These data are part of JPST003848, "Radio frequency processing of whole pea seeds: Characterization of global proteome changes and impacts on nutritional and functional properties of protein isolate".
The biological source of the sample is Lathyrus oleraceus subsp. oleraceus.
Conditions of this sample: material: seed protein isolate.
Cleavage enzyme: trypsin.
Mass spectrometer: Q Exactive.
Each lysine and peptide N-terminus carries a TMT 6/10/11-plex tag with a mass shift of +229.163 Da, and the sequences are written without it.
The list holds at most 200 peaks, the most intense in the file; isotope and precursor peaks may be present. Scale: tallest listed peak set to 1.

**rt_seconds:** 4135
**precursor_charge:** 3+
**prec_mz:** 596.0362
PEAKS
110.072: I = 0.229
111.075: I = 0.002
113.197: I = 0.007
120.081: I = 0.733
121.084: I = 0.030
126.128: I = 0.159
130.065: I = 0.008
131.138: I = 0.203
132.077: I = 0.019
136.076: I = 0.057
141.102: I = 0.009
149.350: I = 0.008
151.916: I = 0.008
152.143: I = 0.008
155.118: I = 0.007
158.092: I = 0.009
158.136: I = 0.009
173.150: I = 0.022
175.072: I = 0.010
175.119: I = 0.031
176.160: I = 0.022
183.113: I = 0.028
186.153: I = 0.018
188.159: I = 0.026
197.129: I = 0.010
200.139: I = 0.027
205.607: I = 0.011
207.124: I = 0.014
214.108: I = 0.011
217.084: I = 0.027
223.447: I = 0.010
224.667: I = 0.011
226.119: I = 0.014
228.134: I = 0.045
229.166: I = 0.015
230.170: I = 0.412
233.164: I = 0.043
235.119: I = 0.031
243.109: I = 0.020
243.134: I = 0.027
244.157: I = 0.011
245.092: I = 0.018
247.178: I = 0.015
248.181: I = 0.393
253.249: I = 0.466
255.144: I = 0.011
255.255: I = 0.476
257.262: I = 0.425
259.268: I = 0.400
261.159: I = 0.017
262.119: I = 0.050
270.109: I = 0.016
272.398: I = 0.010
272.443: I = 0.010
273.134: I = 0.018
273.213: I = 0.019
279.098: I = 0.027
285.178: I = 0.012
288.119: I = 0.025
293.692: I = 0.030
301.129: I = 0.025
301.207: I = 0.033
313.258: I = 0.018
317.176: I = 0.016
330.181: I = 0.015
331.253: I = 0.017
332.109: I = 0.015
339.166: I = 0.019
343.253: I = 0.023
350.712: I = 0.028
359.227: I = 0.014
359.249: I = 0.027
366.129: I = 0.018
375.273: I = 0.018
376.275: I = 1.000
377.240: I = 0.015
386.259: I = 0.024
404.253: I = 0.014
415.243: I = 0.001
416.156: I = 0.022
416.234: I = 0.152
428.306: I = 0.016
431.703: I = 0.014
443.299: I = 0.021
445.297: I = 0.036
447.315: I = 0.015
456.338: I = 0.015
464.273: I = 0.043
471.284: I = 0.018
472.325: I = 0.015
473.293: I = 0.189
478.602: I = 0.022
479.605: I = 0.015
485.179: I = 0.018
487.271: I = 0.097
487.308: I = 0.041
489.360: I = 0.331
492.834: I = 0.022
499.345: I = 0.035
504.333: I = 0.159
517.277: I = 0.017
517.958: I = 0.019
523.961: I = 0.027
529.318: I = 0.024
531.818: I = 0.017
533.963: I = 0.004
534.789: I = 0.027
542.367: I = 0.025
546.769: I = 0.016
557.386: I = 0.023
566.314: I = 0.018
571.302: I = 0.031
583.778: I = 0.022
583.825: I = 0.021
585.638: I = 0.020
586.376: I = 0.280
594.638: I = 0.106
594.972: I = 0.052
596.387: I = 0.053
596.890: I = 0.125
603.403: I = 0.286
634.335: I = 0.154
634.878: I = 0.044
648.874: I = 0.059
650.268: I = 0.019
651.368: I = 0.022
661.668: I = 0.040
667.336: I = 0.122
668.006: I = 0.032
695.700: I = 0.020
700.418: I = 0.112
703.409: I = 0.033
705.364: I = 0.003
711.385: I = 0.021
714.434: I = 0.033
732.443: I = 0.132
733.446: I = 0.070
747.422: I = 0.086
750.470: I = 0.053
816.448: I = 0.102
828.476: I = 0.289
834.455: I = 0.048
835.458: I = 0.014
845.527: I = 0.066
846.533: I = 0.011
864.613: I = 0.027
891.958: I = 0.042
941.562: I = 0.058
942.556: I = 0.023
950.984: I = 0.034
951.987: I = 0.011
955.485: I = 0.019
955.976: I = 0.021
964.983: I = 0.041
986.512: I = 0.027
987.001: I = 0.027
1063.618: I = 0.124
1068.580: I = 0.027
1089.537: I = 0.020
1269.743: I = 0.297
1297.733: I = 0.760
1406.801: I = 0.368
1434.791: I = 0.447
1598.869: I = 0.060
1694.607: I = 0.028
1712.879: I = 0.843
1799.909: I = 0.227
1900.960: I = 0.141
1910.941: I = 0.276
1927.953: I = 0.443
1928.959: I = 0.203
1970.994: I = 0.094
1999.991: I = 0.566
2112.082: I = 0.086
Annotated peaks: 376.275 is y1 +K | 504.333 is y2 +Q | 603.403 is y3 +V | 732.443 is y4 +E | 845.527 is y5 +L | 473.293 is b3 +SGV | 586.376 is b4 +L | 700.418 is b5 +N | 828.476 is b6 +Q | 941.562 is b7 +L | 359.249 is y1-NH3 | 487.308 is y2-NH3 | 244.157 is y2-NH3^2 | 293.692 is y3-NH3^2 | 714.434 is y4-H2O | 445.297 is a3 | 230.170 is intact tag | 126.128 is tag reporter | 131.138 is tag reporter | 733.446 is y4+i | 846.533 is y5+i
Best candidate: SGVLNQLLEVQK
Reliability: 99%
PTMs: only the fixed ones
Elemental formula: C74[13C]8H142N18[15N]2O23
Theoretical neutral mass: 1785.0766 Da
Share of listed intensity explained: 23%
Bond coverage: 9 of 11
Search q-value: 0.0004
From protein: Inositol-pentakisphosphate 2-kinase (KIW84_060173, A0A9D4W0M5)
Location: 297-308